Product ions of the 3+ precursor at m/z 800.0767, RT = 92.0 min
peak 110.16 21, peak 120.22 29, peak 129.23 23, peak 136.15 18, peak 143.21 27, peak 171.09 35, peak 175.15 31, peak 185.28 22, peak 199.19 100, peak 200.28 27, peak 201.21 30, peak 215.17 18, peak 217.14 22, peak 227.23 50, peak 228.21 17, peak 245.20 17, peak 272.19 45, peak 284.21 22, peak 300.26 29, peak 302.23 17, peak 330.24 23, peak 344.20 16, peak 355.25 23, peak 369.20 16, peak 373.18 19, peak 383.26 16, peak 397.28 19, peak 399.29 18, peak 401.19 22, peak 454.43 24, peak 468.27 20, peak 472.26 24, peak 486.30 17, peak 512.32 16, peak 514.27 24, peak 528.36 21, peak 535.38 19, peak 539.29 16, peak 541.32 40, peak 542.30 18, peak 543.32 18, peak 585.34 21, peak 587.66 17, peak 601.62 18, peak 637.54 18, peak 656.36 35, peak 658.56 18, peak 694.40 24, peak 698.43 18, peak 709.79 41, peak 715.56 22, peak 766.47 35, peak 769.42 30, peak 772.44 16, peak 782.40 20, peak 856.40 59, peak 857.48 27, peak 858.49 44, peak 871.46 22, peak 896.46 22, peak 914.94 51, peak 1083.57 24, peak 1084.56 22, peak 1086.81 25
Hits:
1. LLDDGKEHFFINLSLDTAGHR (0.99)
Elemental formula: C107H164N30O33; Calculated monoisotopic mass: 2397.2077 Da; Mass error: +0.2 ppm; Bonds covered: 11 of 20; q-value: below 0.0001; Precursor neutral mass: 2397.208 Da
Peak labels: 199.19 a2, 856.40 y8, 227.23 b2, 541.32 y5, 656.36 y6, 175.15 y1, 769.42 y7, 120.22 imm F, 857.48 y8 isotope, 1086.81 y19 2+, 514.27 b5, 1083.57 y10, 715.56 b12 2+, 185.28 y3 2+, 528.36 b9 2+, 110.16 imm H, 658.56 b11 2+, 486.30 a5, 369.20 y3

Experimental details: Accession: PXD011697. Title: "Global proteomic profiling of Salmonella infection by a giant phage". Recorded for this sample: organism: Salmonella enterica serovar Typhimurium; material: cells; medium: M9CA medium with glucose. The proteins were cleaved with trypsin. The instrument was Orbitrap Fusion Lumos. Fragments were measured at unit resolution, so match them within 0.5 m/z.